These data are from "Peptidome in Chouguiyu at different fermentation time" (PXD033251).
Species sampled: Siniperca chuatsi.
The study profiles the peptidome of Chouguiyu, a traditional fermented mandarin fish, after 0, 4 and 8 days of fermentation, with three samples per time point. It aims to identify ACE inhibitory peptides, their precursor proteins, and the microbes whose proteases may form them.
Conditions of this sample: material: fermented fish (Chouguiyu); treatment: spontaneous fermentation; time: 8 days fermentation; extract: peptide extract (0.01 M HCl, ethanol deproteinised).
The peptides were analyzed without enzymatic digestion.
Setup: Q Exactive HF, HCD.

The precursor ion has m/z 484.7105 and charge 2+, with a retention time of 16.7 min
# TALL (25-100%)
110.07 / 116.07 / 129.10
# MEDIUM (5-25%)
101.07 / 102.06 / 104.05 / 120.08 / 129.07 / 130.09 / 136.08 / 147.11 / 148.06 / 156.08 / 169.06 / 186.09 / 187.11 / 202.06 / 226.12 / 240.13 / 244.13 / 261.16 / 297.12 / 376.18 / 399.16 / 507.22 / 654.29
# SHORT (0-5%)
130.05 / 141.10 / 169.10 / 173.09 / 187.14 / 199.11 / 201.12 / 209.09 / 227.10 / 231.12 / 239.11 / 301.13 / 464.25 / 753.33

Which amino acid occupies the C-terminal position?
K = lysine.

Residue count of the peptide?
The peptide has 8 residues.

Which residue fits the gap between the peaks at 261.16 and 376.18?
Measured gap 115.02 versus residue mass 115.03: a match to aspartate (D).

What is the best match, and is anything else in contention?
* EGQFMDNK (99%)

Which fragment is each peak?
Q immonium (101.07), a1 (102.06), M immonium (104.05), F immonium (120.08), y1-H2O (129.10), y1-NH3 (130.09), y1 (147.11), b2-H2O (169.06), y2-NH3 (244.13), y2 (261.16), b3-H2O (297.12), y3 (376.18), y4 (507.22), y5 (654.29)

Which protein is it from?
Fast skeletal muscle myosin heavy chain isoform 2 (G0YU49), residues 735 to 742 (other genes whose proteins hold it: 4).

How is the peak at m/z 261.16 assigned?
What appears at m/z 261.16 is y2, namely the last 2 residues (NK), charge 1+.